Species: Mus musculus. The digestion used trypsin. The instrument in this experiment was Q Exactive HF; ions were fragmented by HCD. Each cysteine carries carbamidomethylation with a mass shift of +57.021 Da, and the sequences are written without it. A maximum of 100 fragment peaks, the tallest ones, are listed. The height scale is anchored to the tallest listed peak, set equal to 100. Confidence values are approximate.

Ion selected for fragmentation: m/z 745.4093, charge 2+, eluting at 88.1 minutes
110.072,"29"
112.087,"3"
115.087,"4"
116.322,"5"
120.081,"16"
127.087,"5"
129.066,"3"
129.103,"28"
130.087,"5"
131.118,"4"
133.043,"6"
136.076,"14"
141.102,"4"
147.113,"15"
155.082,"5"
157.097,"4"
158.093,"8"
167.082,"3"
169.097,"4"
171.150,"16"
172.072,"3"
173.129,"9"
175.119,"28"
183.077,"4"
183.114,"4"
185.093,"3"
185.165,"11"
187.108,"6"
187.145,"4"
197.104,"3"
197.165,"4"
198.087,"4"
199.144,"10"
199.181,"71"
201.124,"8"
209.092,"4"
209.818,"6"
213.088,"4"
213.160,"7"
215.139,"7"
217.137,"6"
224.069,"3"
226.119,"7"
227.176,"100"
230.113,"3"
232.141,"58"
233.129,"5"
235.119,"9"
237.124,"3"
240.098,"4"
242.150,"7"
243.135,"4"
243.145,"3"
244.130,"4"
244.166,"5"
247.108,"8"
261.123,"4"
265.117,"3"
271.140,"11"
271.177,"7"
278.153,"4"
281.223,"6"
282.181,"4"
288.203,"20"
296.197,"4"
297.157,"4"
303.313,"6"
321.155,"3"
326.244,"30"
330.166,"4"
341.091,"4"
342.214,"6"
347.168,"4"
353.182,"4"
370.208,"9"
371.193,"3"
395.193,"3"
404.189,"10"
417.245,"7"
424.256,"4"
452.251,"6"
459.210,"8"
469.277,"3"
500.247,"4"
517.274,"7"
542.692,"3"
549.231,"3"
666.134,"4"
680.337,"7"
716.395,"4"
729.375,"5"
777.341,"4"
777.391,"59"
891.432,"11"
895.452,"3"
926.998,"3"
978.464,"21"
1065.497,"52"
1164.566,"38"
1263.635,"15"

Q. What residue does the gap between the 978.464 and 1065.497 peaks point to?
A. The spacing comes out at 87.033. That corresponds to serine (S), residue mass 87.032.

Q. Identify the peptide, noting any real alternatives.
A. LLVVSSNPYLGDGR
Conf.: confident, 99%

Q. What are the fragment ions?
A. 175.12 = y1 +R | 232.14 = y2 +G | 347.17 = y3 +D | 404.19 = y4 +G | 517.27 = y5 +L | 680.34 = y6 +Y | 777.39 = y7 +P | 891.43 = y8 +N | 978.46 = y9 +S | 1065.50 = y10 +S | 1164.57 = y11 +V | 1263.64 = y12 +V | 227.18 = b2 +LL | 326.24 = b3 +V | 158.09 = y1-NH3 | 500.25 = y5-NH3 | 199.18 = a2 | 169.10 = int(VS-H2O) | 171.15 = int(VV-CO) | 185.17 = int(LV-CO) | 187.11 = int(VS) | 199.14 = int(VV) | 213.16 = int(LV) | 233.13 = int(PY-CO) | 261.12 = int(PY) | 112.09 = imm(R-NH3) | 136.08 = imm(Y)

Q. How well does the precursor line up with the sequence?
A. With a calculated m/z of 745.4041, the error comes to +7.0 ppm.

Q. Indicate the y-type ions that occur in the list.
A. y1, y2, y3, y4, y5, y6, y7, y8, y9, y10, y11 and y12.

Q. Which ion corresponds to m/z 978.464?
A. For m/z 978.464, the assignment is y9: the last 9 residues (SNPYLGDGR), charge 1+.

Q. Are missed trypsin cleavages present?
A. Missed cleavages: none.